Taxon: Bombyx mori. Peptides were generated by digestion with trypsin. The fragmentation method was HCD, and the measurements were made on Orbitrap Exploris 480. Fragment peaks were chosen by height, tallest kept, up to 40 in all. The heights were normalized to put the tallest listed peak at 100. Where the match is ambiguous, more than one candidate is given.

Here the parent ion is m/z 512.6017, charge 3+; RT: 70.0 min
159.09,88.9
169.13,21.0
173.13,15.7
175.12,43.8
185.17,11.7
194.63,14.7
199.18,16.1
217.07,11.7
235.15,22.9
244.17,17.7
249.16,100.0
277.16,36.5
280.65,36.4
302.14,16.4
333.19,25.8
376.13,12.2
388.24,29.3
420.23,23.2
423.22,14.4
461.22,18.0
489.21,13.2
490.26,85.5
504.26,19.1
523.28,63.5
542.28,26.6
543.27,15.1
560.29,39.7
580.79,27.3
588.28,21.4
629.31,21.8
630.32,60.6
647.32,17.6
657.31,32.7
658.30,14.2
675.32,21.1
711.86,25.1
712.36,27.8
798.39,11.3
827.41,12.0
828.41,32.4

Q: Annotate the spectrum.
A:
y1: 175.12
y3: 388.24
y3^2: 194.63
y5: 560.29
y5^2: 280.65
y6: 675.32
y8^2: 423.22
y10^2: 523.28
y11^2: 580.79
y12^2: 630.32
y13^2: 711.86
b2: 277.16
y5-18: 542.28
y5-17: 543.27
y6-18: 657.31
y6-17: 658.30
y8-18: 827.41
y8-17: 828.41
a2: 249.16
VDS internal: 302.14
y13^2+i: 712.36

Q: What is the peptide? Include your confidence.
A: IYVDSIGLDGDGRR
Reliability: high
Lower-ranked matches: none in contention